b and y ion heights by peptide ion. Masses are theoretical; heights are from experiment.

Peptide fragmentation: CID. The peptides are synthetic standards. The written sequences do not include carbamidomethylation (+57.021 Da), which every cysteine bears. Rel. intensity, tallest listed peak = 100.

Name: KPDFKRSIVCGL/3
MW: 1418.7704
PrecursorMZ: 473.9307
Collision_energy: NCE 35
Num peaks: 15
171.0946 1 b3++
189.1234 11 y2
226.1550 3 b2
341.1819 7 b3
349.1540 16 y3
402.7234 1 y7++
430.2429 20 b7++
448.2224 2 y4
486.7849 4 b8++
536.3191 41 b9++
540.3051 19 y9++
597.8186 6 y10++
616.3453 52 b5
644.8452 100 b11++
646.3450 76 y11++

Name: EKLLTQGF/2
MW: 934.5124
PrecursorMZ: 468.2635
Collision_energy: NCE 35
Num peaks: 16
166.0863 44 y1
223.1077 40 y2
258.1448 8 b2
293.1840 1 b5++
351.1663 28 y3
357.2133 3 b6++
371.2289 37 b3
385.7240 42 b7++
403.7422 5 y7++
452.2140 100 y4
484.3130 93 b4
565.2980 32 y5
585.3607 34 b5
678.3821 25 y6
713.4192 49 b6
770.4407 38 b7

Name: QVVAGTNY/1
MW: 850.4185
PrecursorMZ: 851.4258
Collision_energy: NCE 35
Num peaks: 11
296.1241 8 y2
327.2027 11 b3
397.1718 5 y3
398.2398 22 b4
454.1932 11 y4
455.2613 10 b5
525.2303 85 y5
556.3090 26 b6
624.2988 100 y6
670.3519 61 b7
723.3672 4 y7

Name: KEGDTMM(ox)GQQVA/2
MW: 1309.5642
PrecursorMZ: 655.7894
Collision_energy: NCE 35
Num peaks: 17
315.1663 1 b3
317.1819 3 y3
430.1932 6 b4
497.7021 3 b9++
502.2620 3 y5
531.2409 6 b5
561.7313 44 b10++
611.2656 100 b11++
662.2814 13 b6
780.3379 3 y7
809.3168 18 b7
866.3383 5 b8
881.3856 4 y8
994.3969 20 b9
996.4125 2 y9
1053.4340 3 y10
1122.4554 18 b10

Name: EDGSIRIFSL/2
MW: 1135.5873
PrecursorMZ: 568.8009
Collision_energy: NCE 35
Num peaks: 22
219.1339 30 y2
245.0768 2 b2
302.0983 4 b3
318.1974 17 y5++
329.6614 1 b6++
366.2024 21 y3
374.7394 3 y6++
418.2554 2 y7++
446.7662 23 y8++
459.7376 2 b8++
479.2864 10 y4
502.2144 6 b5
503.2536 100 b9++
504.2797 19 y9++
635.3875 17 y5
658.3155 4 b6
748.4716 11 y6
771.3995 9 b7
835.5036 1 y7
892.5251 22 y8
918.4680 30 b8
1005.5000 11 b9